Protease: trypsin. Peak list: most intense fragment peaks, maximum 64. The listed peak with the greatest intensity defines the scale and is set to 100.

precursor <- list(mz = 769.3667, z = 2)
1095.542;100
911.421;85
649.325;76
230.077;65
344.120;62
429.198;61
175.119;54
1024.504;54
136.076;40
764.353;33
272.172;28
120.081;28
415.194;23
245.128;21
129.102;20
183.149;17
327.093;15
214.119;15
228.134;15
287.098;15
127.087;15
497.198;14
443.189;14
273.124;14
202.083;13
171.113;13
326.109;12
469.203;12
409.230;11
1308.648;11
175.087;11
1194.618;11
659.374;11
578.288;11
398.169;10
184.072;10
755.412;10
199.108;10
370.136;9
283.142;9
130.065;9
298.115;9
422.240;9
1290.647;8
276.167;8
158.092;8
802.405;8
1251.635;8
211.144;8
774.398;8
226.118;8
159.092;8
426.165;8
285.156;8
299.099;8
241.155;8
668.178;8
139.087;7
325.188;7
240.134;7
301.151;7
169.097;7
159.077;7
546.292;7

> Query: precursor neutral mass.
Taking the proton mass 1.00728 off the m/z and then multiplying by 2 gives 1536.719 Da.

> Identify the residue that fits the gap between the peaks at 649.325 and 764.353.
Delta = 115.028; match: aspartate (D) (residue mass 115.027).

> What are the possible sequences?
NDGGVAIFDATNSTR [secure]

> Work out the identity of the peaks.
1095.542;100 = y10
911.421;85 = y8
649.325;76 = y6
230.077;65 = b2
344.120;62 = b4
429.198;61 = ?
175.119;54 = y1
1024.504;54 = y9
136.076;40 = ?
764.353;33 = y7
272.172;28 = ?
120.081;28 = imm F
415.194;23 = a5
245.128;21 = ?
129.102;20 = ?
183.149;17 = ?
327.093;15 = b4-NH3
214.119;15 = internal GGV
228.134;15 = internal GVA
287.098;15 = b3
127.087;15 = ?
497.198;14 = b6-NH3
443.189;14 = b5
273.124;14 = ?
202.083;13 = a2
171.113;13 = internal VA
326.109;12 = b4-H2O
469.203;12 = ?
409.230;11 = ?
1308.648;11 = y13
175.087;11 = ?
1194.618;11 = y11
659.374;11 = ?
578.288;11 = y5
398.169;10 = ?
184.072;10 = ?
755.412;10 = ?
199.108;10 = ?
370.136;9 = ?
283.142;9 = ?
130.065;9 = ?
298.115;9 = ?
422.240;9 = ?
1290.647;8 = y13-H2O
276.167;8 = y2
158.092;8 = y1-NH3
802.405;8 = ?
1251.635;8 = y12
211.144;8 = ?
774.398;8 = ?
226.118;8 = ?
159.092;8 = ?
426.165;8 = b5-NH3
285.156;8 = internal GGVA
299.099;8 = ?
241.155;8 = ?
668.178;8 = ?
139.087;7 = ?
325.188;7 = ?
240.134;7 = ?
301.151;7 = ?
169.097;7 = ?
159.077;7 = ?
546.292;7 = ?

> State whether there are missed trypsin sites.
Zero.

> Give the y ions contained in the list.
y1, y2, y5, y6, y7, y8, y9, y10, y11, y12 and y13.

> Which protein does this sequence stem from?
Fructose-2,6-bisphosphatase (PTSG_12869, F2UMA7, Salpingoeca rosetta), residues 111 to 125.

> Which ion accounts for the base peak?
m/z 1095.542 is due to y10, that is, the last 10 residues (AIFDATNSTR), charge 1+.